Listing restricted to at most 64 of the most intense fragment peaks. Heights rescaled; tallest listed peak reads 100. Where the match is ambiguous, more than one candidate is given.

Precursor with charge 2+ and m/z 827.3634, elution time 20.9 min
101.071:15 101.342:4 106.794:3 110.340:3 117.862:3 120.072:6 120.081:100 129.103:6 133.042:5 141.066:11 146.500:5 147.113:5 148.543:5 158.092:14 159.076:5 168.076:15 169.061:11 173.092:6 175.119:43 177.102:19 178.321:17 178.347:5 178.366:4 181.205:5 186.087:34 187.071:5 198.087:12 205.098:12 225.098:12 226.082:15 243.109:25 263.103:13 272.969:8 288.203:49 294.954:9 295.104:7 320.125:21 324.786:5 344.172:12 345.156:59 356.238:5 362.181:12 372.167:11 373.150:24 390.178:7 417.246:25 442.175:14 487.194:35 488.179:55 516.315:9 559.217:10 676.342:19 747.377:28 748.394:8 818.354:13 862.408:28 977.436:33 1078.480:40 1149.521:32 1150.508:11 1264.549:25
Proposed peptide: QGGFDATDDAC(cam)VELR
Est. probability: 0.99
Mods: carbamidomethylation on C11
Formula: C67H104N20O27S
Theoretical neutral mass: 1652.7100 Da
Precursor mass error: +1.3 ppm
From protein: Bromodomain adjacent to zinc finger domain protein 1A (baz1a.L, A0A1L8FAQ0)
Position in protein: 571-585
Taxon: Xenopus laevis
Neutral mass: 1652.712 Da
Fragment annotation:
a(1)+: 101.071
imm(F): 120.081
imm(C(cam)): 133.042
a(2)+: 158.092
internal DA-CO: 159.076
b(2)-H2O+: 168.076
b(2)-NH3+: 169.061
internal AT: 173.092
y(1)+: 175.119
internal GF-CO: 177.102
b(2)+: 186.087
internal DA: 187.071
internal GF: 205.098
b(3)-H2O+: 225.098
b(3)-NH3+: 226.082
b(3)+: 243.109
internal FD: 263.103
y(2)+: 288.203
internal GFD: 320.125
a(4)+: 362.181
b(4)-H2O+: 372.167
b(4)-NH3+: 373.150
b(4)+: 390.178
y(3)+: 417.246
b(5)-H2O+: 487.194
b(5)-NH3+: 488.179
y(4)+: 516.315
b(6)-NH3+: 559.217
y(5)+: 676.342
y(6)+: 747.377
prec-H2O++: 818.354
y(7)+: 862.408
y(8)+: 977.436
y(9)+: 1078.480
y(10)+: 1149.521
y(11)+: 1264.549

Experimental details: organism=Xenopus laevis. Sample details: material: egg extract replicating chromatin; fraction: band 04. Digested with trypsin. For these measurements the instrument was Orbitrap Fusion Lumos.